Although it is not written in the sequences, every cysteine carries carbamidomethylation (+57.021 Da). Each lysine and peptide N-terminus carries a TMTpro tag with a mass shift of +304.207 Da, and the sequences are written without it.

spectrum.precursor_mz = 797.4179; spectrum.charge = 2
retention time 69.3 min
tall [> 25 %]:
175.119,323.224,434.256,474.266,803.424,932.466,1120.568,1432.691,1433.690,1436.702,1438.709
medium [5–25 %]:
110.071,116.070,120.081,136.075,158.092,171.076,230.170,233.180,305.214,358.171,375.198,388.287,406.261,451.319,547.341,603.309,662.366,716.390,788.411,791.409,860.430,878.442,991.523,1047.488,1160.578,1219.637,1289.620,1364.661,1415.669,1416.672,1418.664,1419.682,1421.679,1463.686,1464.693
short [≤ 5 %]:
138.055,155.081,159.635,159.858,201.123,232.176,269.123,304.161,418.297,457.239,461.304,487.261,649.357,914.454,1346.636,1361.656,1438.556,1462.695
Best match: ELDESLQ(+0.98)VAER
Reliability: high, 99%
Alternative assignments: -
Modifications: deamidation on Q7
Molecular formula: C61[13C]7H113N15[15N]2O26
Precursor error: -0.4 ppm
Intensity explained: 44%
Bonds covered: 10 of 10
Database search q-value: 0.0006
Protein's organism: Homo sapiens
Measured neutral mass: 1592.821 Da
Stretches of unproven order: none
Fragment annotation: y1-NH3 = 158.092; y1 = 175.119; int. SL = 201.123; y2 = 304.161; whole tag = 305.214; y3-NH3 = 358.171; y3 = 375.198; a1 = 406.261; b1 = 434.256; y4-NH3 = 457.239; y4 = 474.266; b2 = 547.341; y5 = 603.309; b3 = 662.366; y6 = 716.390; p-H2O++ = 788.411; b4 = 791.409; y7 = 803.424; b5-H2O = 860.430; b5 = 878.442; y8-H2O = 914.454; y8 = 932.466; b6 = 991.523; y9 = 1047.488; b7 = 1120.568; y10 = 1160.578; b8 = 1219.637

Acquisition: This one is from Homo sapiens. Digest: trypsin. Instrument: Orbitrap Exploris 480 (fragmentation by HCD).